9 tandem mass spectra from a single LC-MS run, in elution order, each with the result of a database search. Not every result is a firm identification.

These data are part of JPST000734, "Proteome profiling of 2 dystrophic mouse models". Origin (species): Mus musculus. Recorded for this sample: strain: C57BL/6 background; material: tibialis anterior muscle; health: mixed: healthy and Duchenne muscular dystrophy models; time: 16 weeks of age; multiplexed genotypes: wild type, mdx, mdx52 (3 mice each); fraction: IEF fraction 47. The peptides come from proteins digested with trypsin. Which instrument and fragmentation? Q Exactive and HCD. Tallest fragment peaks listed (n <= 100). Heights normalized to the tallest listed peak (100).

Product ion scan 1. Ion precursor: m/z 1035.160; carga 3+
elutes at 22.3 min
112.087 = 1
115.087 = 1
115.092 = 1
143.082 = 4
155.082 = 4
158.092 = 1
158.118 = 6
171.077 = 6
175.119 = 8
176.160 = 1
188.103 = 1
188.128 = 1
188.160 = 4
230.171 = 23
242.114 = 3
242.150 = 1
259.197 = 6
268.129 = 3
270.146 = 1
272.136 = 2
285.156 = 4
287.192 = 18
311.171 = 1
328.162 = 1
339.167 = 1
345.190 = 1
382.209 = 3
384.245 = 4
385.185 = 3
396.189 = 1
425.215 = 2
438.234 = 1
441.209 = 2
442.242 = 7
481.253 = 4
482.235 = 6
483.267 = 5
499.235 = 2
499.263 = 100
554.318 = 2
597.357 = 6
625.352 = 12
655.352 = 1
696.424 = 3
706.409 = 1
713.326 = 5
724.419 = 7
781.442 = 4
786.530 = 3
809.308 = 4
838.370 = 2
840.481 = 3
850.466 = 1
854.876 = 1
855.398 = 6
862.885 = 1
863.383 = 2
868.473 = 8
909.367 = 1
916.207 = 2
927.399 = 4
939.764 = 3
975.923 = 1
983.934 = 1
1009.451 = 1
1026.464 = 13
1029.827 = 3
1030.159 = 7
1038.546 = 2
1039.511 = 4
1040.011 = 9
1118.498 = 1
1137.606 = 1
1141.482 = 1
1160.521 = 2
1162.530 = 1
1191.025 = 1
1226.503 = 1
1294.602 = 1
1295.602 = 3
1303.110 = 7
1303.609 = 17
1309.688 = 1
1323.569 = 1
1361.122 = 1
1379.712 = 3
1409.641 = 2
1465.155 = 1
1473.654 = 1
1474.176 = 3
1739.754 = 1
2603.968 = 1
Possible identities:
1. (tmt)-GPP(ox)GAVGSP(ox)GVNGAP(ox)GEAGRDGNPGSDGPP(ox)GR (0.70)
Measured neutral mass: 3102.458 Da
Ions assigned: 112.087: R-NH3 immonium; 143.082: internal-P(ox)G-CO; 155.082: internal-PG; 158.092: y1-NH3; 171.077: internal-P(ox)G; 175.119: y1; 230.171: intact tag; 242.114: internal-P(ox)GA; 259.197: a1; 268.129: internal-PP(ox)G; 270.146: internal-P(ox)GV; 272.136: internal-RD; 285.156: internal-GAVG; 287.192: b1; 328.162: y3-NH3; 339.167: internal-PP(ox)GA; 345.190: y3; 384.245: b2; 425.215: y4-NH3; 438.234: internal-PP(ox)GAV; 441.209: internal-P(ox)GVNG; 442.242: y4; 482.235: y5-NH3; 499.263: y5; 554.318: b4; 597.357: a5; 625.352: b5; 696.424: a6; 706.409: b6-H2O; 713.326: y15^2; 724.419: b6; 781.442: b7; 838.370: y9-NH3; 840.481: a8; 850.466: b8-H2O; 855.398: y9; 862.885: y18^2; 863.383: y18^2 iso1; 868.473: b8; 939.764: y31^3; 983.934: y21^2; 1026.464: y11; 1038.546: b10; 1039.511: b21^2; 1040.011: b21^2 iso1; 1118.498: y24^2; 1137.606: b11; 1141.482: y12; 1294.602: b27-NH3^2; 1303.110: b27^2; 1303.609: b27^2 iso1; 1379.712: b14

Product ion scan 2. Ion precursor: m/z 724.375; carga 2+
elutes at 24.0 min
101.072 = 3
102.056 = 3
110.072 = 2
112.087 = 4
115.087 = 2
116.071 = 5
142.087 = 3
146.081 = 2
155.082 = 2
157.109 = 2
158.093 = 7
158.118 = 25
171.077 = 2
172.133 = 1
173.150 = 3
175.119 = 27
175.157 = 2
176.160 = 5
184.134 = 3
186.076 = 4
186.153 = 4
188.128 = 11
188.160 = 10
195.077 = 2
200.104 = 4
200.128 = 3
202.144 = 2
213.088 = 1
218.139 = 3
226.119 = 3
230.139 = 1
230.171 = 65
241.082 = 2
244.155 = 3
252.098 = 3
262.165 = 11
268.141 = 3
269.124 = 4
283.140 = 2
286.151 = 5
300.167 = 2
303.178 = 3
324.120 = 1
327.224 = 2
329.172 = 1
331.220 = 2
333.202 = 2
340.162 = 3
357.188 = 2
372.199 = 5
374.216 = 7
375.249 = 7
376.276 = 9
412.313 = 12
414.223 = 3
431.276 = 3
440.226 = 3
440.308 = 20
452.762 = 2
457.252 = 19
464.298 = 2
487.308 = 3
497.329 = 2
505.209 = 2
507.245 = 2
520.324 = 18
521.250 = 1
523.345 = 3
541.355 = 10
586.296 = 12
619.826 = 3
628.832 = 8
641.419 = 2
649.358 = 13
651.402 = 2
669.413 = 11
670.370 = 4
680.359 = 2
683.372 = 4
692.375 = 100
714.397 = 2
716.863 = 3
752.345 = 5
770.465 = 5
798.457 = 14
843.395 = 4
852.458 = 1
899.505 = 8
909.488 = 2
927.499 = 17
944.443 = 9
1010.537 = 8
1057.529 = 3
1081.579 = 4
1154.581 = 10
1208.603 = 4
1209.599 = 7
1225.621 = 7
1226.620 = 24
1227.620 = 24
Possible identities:
1. (tmt)-PLTQEEM(ox)AQR (0.99)
Mods: a TMT 6/10/11-plex tag on the N-terminus and oxidation on M7
Share of listed intensity explained: 55%
Bonds covered: 9 of 9
Taxon: Mus musculus
Measured neutral mass: 1446.735 Da
Order not fixed by the main ion series: none
Ions assigned: 101.072: Q immonium; 102.056: E immonium; 112.087: R-NH3 immonium; 157.109: y1-H2O; 158.093: y1-NH3; 175.119: y1; 230.171: intact tag; 286.151: y2-NH3; 303.178: y2; 327.224: b1; 357.188: y3-NH3; 374.216: y3; 412.313: a2; 440.308: b2; 457.252: y4-CH4SO; 521.250: y4; 523.345: b3-H2O; 541.355: b3; 586.296: y5-CH4SO; 641.419: a4; 651.402: b4-H2O; 669.413: b4; 692.375: prec-CH4SO^2; 770.465: a5; 798.457: b5; 843.395: y7-CH4SO; 899.505: a6; 909.488: b6-H2O; 927.499: b6; 944.443: y8-CH4SO; 1010.537: b7-CH4SO; 1057.529: y9-CH4SO; 1081.579: b8-CH4SO

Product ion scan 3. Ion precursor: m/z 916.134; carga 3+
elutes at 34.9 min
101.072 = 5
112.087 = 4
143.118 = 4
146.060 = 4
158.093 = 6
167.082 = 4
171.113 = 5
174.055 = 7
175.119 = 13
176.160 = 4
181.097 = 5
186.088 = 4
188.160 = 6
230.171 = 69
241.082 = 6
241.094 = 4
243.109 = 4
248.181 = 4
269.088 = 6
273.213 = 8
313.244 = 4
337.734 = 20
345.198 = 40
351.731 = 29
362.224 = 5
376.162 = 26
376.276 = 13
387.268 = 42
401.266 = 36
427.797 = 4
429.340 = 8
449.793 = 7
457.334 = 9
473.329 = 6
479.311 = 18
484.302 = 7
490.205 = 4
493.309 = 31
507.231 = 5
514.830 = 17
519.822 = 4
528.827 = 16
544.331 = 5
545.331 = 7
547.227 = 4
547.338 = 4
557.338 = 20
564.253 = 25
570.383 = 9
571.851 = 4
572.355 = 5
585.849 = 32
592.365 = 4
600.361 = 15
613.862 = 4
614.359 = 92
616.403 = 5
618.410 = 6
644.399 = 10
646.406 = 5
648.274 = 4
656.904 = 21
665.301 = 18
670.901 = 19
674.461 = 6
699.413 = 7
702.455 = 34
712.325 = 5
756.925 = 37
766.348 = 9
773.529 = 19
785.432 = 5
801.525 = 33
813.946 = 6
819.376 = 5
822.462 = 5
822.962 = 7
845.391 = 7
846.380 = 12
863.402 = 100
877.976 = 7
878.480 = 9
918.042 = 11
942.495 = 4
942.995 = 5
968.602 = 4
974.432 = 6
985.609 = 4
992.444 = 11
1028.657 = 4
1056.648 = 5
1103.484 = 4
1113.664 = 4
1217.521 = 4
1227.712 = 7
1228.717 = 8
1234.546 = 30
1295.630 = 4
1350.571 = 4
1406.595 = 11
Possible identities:
1. (tmt)-DK(tmt)VPSAGGGIGDGGQEPTTGNW(diox)R (0.90)
Mods: a TMT 6/10/11-plex tag on the N-terminus, a TMT 6/10/11-plex tag on K2 and dioxidation on W22
Share of listed intensity explained: 74%
Bonds covered: 21 of 22
Measured neutral mass: 2745.380 Da
Order not fixed by the main ion series: N21-W22
Ions assigned: 101.072: Q immonium; 112.087: R-NH3 immonium; 143.118: internal-GI-CO; 158.093: y1-NH3; 171.113: internal-GI; 175.119: y1; 186.088: internal-GQ; 230.171: intact tag; 243.109: internal-GGQ; 345.198: b1; 351.731: b2^2; 376.162: y2-NH3; 401.266: b3^2; 429.340: internal-K(tmt)V-CO; 449.793: b4^2; 457.334: internal-K(tmt)V; 484.302: b5-H2O^2; 490.205: y3-NH3; 493.309: b5^2; 507.231: y3; 519.822: b6-H2O^2; 528.827: b6^2; 547.227: y4-NH3; 557.338: b7^2; 564.253: y4; 585.849: b8^2; 614.359: b9^2; 648.274: y5-NH3; 665.301: y5; 670.901: b10^2; 674.461: a2; 699.413: b11^2; 702.455: b2; 756.925: b12^2; 766.348: y6; 773.529: a3; 785.432: b13^2; 801.525: b3; 813.946: b14^2; 845.391: y7-H2O; 846.380: y7-NH3; 863.402: y7; 877.976: b15^2; 878.480: b15^2 iso1; 942.495: b16^2; 942.995: b16^2 iso1; 974.432: y8-H2O; 985.609: b5; 992.444: y8; 1028.657: a6; 1056.648: b6; 1103.484: y9-NH3; 1113.664: b7; 1217.521: y11-NH3; 1227.712: b9; 1228.717: b9 iso1; 1234.546: y11; 1406.595: y13

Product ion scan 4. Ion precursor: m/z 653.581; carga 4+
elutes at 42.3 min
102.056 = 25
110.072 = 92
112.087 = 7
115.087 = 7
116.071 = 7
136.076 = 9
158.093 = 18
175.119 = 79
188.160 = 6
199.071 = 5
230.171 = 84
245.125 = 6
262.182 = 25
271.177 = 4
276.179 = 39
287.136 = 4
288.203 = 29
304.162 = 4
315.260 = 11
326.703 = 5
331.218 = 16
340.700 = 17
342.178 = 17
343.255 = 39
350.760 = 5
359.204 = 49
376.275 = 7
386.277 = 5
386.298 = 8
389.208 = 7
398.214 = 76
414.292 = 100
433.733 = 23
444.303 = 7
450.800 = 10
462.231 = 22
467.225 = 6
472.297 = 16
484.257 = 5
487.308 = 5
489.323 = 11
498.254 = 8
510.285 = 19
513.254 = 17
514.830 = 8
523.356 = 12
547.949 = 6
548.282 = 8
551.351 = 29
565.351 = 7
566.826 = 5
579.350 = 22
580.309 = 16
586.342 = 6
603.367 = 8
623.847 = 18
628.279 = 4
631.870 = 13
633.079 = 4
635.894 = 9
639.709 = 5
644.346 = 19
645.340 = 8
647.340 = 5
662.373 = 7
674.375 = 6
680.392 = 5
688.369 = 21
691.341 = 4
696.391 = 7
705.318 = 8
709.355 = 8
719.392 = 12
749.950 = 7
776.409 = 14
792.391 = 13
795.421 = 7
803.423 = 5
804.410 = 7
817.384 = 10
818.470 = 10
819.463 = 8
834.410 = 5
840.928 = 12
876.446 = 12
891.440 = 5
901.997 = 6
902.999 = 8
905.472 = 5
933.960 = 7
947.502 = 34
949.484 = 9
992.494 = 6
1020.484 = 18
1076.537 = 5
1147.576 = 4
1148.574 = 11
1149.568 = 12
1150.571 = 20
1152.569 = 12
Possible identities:
1. (tmt)-LAHEDAEC(cam)EK(tmt)LM(ox)ELYER as its M+1 isotope (0.99)
Mods: a TMT 6/10/11-plex tag on the N-terminus, carbamidomethylation on C8, a TMT 6/10/11-plex tag on K10 and oxidation on M12
Share of listed intensity explained: 51%
Bonds covered: 13 of 16
Taxon: Mus musculus
Measured neutral mass: 2610.295 Da (M+1 peak)
Order not fixed by the main ion series: C8-K10, L11-M12
Ions assigned: 102.056: E immonium; 110.072: H immonium; 112.087: R-NH3 immonium; 136.076: Y immonium; 158.093: y1-NH3; 175.119: y1; 230.171: intact tag; 276.179: b3^2; 287.136: y2-NH3; 304.162: y2; 315.260: a1; 340.700: b4^2; 343.255: b1; 386.298: a2; 389.208: b5-H2O^2; 398.214: b5^2; 414.292: b2; 433.733: b6^2; 467.225: y3; 487.308: internal-EK(tmt); 498.254: b7^2; 523.356: a3; 547.949: b10^3; 548.282: b10^3 iso1; 551.351: b3; 580.309: y4; 647.340: internal-C(cam)EK(tmt); 680.392: b4; 691.341: y5-H2O; 709.355: y5; 792.391: y6-CH4SO; 795.421: b5; 905.472: y7-CH4SO

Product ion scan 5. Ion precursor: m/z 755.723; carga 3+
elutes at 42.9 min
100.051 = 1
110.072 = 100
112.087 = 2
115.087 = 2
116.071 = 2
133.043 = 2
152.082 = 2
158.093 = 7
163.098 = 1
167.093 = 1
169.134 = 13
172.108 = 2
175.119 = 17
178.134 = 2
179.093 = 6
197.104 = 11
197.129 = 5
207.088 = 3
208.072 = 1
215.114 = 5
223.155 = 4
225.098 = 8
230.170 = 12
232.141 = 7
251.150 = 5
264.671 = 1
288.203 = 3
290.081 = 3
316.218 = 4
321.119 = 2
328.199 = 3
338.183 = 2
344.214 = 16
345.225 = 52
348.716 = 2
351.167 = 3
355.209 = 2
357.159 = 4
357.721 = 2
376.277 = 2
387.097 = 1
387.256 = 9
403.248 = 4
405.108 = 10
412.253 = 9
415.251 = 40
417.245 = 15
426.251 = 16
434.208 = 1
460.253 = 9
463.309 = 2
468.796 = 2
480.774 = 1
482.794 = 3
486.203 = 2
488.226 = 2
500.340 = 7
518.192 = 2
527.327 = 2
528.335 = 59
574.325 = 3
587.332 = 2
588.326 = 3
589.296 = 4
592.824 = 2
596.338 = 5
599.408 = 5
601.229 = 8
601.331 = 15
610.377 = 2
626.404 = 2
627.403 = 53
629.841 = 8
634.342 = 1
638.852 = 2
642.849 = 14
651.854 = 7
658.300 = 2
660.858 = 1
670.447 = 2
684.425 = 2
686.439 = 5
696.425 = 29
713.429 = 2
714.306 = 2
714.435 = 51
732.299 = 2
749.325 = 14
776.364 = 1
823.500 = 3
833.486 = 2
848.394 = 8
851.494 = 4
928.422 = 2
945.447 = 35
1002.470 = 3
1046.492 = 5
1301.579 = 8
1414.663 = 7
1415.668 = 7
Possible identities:
1. (tmt)-NALVSHLD(-h2o)GTTPVC(cam)EDIGR (0.75)
2. (tmt)-NALVSHLDGT(-h2o)TPVC(cam)EDIGR (0.10)
The site of the modification is ambiguous.
Taxon: Mus musculus
Measured neutral mass: 2264.147 Da
Ions assigned (top candidate): 110.072: H immonium; 112.087: R-NH3 immonium; 133.043: C(cam) immonium; 158.093: y1-NH3; 169.134: internal-PV-CO; 175.119: y1; 197.104: internal-SH-CO; 197.129: internal-PV; 207.088: internal-SH-H2O; 215.114: y2-NH3; 223.155: internal-HL-CO; 225.098: internal-SH; 230.170: intact tag; 232.141: y2; 251.150: internal-HL; 290.081: internal-C(cam)E; 316.218: a1; 328.199: y3-NH3; 338.183: internal-SHL; 344.214: b1; 345.225: y3; 357.159: internal-PVC(cam); 387.097: internal-C(cam)ED-H2O; 387.256: a2; 405.108: internal-C(cam)ED; 415.251: b2; 417.245: b6-H2O^2; 426.251: b6^2; 460.253: y4; 482.794: b7^2; 486.203: internal-PVC(cam)E; 500.340: a3; 518.192: internal-C(cam)EDI; 528.335: b3; 589.296: y5; 599.408: a4; 601.229: internal-PVC(cam)ED; 601.331: b10-H2O^2; 610.377: b4-NH3; 627.403: b4; 651.854: b11-H2O^2; 660.858: b11^2; 686.439: a5; 696.425: b5-H2O; 714.435: b5; 732.299: y6-NH3; 749.325: y6; 776.364: y14^2; 823.500: a6; 833.486: b6-H2O; 848.394: y7; 851.494: b6; 928.422: y8-NH3; 945.447: y8; 1046.492: y9; 1301.579: y12; 1414.663: y13; 1415.668: y13 iso1

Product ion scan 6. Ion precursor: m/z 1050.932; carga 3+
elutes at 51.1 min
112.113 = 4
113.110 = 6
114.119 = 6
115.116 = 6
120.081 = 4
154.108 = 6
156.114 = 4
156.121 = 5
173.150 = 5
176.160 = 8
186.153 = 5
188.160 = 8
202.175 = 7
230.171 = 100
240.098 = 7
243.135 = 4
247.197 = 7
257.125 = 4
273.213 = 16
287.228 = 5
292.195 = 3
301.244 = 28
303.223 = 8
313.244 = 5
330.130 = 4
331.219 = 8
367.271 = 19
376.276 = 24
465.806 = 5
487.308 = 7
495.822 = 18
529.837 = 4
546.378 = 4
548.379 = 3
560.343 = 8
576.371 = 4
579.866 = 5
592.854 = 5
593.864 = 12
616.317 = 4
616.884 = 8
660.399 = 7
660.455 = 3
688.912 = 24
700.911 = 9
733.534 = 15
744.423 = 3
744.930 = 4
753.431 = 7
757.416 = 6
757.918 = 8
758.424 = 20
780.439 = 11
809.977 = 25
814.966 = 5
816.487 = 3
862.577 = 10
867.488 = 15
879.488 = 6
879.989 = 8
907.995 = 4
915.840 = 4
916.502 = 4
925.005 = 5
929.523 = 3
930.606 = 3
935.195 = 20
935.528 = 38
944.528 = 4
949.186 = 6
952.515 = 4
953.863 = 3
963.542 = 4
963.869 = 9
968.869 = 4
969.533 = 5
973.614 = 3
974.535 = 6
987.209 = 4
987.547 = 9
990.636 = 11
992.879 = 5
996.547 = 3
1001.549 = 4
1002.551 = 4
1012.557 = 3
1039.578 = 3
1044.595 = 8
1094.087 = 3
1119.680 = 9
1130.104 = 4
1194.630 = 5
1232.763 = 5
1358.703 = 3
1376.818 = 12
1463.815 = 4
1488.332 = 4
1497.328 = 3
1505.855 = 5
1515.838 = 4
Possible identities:
1. (tmt)-SK(tmt)LEQQVDDLESSLEQEK(tmt)K(tmt) as its M+1 isotope (0.90)
Mods: a TMT 6/10/11-plex tag on the N-terminus, a TMT 6/10/11-plex tag on K2, a TMT 6/10/11-plex tag on K18 and a TMT 6/10/11-plex tag on K19
Share of listed intensity explained: 30%
Bonds covered: 7 of 18
Taxon: Mus musculus
Measured neutral mass: 3149.774 Da (M+1 peak)
Order not fixed by the main ion series: S1-S12
Ions assigned: 230.171: intact tag; 367.271: y2^2; 376.276: y1; 487.308: y4-NH3^2; 495.822: y4^2; 560.343: y5^2; 616.884: y6^2; 660.399: y7^2; 733.534: y2; 862.577: y3; 973.614: y4-NH3; 990.636: y4; 1044.595: prec-H2O^3; 1119.680: y5; 1232.763: y6

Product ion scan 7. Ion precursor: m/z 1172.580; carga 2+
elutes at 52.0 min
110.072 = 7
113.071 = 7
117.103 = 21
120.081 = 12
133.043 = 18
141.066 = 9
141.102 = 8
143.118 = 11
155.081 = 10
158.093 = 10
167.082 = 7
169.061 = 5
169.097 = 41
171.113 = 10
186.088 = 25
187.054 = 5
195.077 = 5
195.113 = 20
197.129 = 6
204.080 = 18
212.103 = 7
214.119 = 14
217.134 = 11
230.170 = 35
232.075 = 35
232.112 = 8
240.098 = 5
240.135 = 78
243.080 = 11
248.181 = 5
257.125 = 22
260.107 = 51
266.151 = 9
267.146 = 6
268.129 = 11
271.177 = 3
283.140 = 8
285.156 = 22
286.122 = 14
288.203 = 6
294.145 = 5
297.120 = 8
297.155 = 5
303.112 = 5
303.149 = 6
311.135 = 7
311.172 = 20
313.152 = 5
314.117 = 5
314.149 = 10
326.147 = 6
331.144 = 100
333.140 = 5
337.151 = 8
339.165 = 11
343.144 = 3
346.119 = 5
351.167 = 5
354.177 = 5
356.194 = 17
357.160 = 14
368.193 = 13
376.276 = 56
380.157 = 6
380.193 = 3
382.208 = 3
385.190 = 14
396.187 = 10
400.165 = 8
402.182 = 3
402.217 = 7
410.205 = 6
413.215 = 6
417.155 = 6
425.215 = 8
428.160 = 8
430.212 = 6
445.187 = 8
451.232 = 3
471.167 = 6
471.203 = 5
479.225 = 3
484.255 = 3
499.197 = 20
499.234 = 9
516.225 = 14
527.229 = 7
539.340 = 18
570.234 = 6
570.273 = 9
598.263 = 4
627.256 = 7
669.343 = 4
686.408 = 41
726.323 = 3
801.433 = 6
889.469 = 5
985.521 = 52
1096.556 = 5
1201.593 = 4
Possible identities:
1. VC(cam)AVNAAGVGPFSEPSDFYK(tmt) (0.90)
Mods: carbamidomethylation on C2 and a TMT 6/10/11-plex tag on K20
Share of listed intensity explained: 43%
Bonds covered: 9 of 19
Taxon: Mus musculus
Measured neutral mass: 2343.145 Da
Order not fixed by the main ion series: V1-C2, N5-F12, S13-E14, P15-S16
Ions assigned: 120.081: F immonium; 133.043: C(cam) immonium; 214.119: internal-GVG; 230.170: intact tag; 232.112: a2; 257.125: internal-NAA; 260.107: b2; 285.156: internal-AVN; 303.149: a3; 311.172: internal-GVGP; 314.149: internal-NAAG; 331.144: b3; 356.194: internal-AVNA; 376.276: y1; 402.217: a4; 430.212: b4; 445.187: internal-C(cam)AVN; 527.229: b5-NH3; 539.340: y2; 598.263: b6-NH3; 686.408: y3; 726.323: b8-NH3; 801.433: y4; 985.521: y6; 1096.556: y7-H2O; 1201.593: y8

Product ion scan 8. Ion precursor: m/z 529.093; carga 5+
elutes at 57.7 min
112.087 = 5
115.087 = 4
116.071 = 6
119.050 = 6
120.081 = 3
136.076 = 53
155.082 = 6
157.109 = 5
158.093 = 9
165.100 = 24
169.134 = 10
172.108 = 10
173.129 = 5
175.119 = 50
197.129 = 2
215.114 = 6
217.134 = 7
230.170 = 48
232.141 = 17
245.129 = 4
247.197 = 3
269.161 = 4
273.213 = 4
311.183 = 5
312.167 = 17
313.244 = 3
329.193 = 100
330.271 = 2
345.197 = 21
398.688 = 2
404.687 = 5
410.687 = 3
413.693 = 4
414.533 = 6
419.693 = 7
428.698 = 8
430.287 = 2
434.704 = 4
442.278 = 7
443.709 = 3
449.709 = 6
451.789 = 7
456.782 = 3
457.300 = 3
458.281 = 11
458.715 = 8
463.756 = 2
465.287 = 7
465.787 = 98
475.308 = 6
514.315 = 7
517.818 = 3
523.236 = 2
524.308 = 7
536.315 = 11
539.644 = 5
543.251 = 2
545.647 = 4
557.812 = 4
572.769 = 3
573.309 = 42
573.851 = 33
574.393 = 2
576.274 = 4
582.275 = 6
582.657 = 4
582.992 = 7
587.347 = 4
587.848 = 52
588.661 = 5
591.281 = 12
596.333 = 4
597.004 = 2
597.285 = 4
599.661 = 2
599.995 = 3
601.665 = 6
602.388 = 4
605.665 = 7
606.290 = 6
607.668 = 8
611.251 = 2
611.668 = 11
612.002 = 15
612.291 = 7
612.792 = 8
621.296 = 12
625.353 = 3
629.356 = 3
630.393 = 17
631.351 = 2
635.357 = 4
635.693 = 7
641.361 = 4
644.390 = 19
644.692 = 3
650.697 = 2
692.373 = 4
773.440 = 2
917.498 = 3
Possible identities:
1. (tmt)-DLDK(tmt)PFLLPVESVYSIPGR with a calcium ion in place of two protons (+37.947 Da); the site is not settled (0.90)
Taxon: Mus musculus
Measured neutral mass: 2640.429 Da
Ions assigned: 112.087: R-NH3 immonium; 120.081: F immonium; 136.076: Y immonium; 155.082: internal-PG; 157.109: y1-H2O; 158.093: y1-NH3; 165.100: y3^2; 169.134: internal-PV-CO; 175.119: y1; 197.129: internal-PV; 215.114: y2-NH3; 217.134: internal-PF-CO; 230.170: intact tag; 232.141: y2; 245.129: internal-PF; 311.183: y3-H2O; 312.167: y3-NH3; 329.193: y3; 345.197: b1; 430.287: a2; 442.278: y4; 456.782: b4-H2O^2; 458.281: b2; 465.787: b4^2; 514.315: b5^2; 523.236: y9^2; 572.769: y10^2; 573.309: b3; 587.848: b6^2; 602.388: internal-K(tmt)PF; 612.291: y11-H2O^2; 612.792: y11-H2O^2 iso1; 621.296: y11^2; 644.390: b7^2; 692.373: y6; 917.498: b12-NH3^2

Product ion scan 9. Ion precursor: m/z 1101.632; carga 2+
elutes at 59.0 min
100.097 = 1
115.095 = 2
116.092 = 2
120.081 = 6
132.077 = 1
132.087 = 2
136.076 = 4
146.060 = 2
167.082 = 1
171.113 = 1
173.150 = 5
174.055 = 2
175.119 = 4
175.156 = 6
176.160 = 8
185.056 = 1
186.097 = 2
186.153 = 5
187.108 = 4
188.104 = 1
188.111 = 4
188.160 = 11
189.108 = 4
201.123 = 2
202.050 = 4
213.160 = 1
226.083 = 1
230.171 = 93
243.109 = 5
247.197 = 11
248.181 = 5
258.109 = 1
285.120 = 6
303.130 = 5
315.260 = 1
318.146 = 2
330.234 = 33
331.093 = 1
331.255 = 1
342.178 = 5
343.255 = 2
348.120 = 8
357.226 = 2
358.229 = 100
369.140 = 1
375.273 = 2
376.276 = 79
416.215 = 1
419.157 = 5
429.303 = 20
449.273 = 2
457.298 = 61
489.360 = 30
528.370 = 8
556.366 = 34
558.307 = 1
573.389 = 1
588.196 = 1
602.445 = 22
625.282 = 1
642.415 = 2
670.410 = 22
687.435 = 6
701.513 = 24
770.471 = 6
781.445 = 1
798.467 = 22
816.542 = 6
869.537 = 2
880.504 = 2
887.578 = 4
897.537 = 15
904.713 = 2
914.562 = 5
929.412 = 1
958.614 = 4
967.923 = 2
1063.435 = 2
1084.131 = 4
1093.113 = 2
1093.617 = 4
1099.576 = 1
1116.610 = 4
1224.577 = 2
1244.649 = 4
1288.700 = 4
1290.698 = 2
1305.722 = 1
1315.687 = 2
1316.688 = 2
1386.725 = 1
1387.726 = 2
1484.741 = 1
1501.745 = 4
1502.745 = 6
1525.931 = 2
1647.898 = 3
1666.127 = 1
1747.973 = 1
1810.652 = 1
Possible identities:
1. (tmt)-QVVNQVW(diox)EAADVLIK(tmt) (0.90)
Mods: a TMT 6/10/11-plex tag on the N-terminus, dioxidation on W7 and a TMT 6/10/11-plex tag on K15
Share of listed intensity explained: 79%
Bonds covered: 13 of 14
Taxon: Mus musculus
Measured neutral mass: 2201.249 Da
Order not fixed by the main ion series: W7-E8
Ions assigned: 213.160: internal-VL; 230.171: intact tag; 243.109: internal-NQ; 258.109: internal-AAD; 318.146: internal-VW(diox); 330.234: a1; 342.178: internal-VNQ; 348.120: internal-W(diox)E; 358.229: b1; 376.276: y1; 419.157: internal-W(diox)EA; 429.303: a2; 457.298: b2; 489.360: y2; 528.370: a3; 556.366: b3; 602.445: y3; 642.415: a4; 670.410: b4; 701.513: y4; 770.471: a5; 781.445: b5-NH3; 798.467: b5; 816.542: y5; 869.537: a6; 880.504: b6-NH3; 887.578: y6; 897.537: b6; 958.614: y7; 1093.113: prec-NH3^2; 1093.617: prec-NH3^2 iso1; 1244.649: b8; 1288.700: y9-NH3; 1305.722: y9; 1315.687: b9; 1316.688: b9 iso1; 1386.725: b10; 1387.726: b10 iso1; 1501.745: b11; 1502.745: b11 iso1